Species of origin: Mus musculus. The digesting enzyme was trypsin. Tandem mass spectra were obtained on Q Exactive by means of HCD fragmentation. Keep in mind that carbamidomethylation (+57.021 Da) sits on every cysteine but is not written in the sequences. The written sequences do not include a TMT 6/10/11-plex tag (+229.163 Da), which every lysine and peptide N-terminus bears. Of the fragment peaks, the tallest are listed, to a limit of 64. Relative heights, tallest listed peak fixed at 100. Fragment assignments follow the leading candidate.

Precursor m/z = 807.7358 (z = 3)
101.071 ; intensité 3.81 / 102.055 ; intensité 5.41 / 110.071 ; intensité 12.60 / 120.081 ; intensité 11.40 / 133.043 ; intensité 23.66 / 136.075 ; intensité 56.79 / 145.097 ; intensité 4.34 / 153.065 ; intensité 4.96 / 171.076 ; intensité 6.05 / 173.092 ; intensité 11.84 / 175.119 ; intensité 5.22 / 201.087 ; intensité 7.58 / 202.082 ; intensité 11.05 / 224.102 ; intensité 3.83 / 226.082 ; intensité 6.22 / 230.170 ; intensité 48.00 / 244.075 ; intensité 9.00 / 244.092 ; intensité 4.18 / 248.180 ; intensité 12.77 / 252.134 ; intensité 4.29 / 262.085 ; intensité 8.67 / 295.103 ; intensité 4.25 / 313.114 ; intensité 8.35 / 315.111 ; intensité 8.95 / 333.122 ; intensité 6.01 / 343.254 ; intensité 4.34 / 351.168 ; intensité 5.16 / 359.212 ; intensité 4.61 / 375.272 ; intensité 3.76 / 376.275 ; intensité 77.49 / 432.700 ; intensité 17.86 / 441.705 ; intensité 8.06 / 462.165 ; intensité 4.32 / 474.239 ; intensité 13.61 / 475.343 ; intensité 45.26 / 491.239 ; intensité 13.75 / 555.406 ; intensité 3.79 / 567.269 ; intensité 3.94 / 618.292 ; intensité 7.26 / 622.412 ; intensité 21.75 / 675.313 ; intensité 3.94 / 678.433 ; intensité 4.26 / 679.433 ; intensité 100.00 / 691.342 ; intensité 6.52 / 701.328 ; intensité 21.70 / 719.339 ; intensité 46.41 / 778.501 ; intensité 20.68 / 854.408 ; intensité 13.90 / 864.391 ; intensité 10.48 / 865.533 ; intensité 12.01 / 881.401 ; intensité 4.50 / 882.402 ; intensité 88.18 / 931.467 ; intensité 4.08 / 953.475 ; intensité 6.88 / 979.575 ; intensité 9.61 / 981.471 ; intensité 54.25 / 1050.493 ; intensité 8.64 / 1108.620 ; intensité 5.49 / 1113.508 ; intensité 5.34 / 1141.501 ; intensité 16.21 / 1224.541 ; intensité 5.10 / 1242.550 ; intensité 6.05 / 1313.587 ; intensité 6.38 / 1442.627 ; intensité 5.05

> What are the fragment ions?
y1 376.275, y2 475.343, y3 622.412, y4 679.433, y5 778.501, y6 865.533, y7 979.575, y8 1108.620, b1 359.212, b2 474.239, b4 618.292, b5 719.339, b6 882.402, b7 981.471, b8 1141.501, b9 1242.550, b10 1313.587, b11 1442.627, b5-H2O 701.328, b6-H2O 864.391, b9-H2O 1224.541, a5 691.342, a6 854.408, a7 953.475, a8 1113.508, TA-CO internal 145.097, TA internal 173.092, AE internal 201.087, NS internal 202.082, EN-H2O internal 226.082, CT-H2O internal 244.075, EN internal 244.092, CT internal 262.085, CTA-H2O internal 315.111, CTA internal 333.122, CTAE internal 462.165, imm E 102.055, imm F 120.081, imm C(cam) 133.043, imm Y 136.075, tag ion 230.170

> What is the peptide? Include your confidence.
1. EDSGTYVCTAENSVGFVK (confidence 0.99)

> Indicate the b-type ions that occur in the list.
b1, b2, b4, b5, b6, b7, b8, b9, b10 and b11.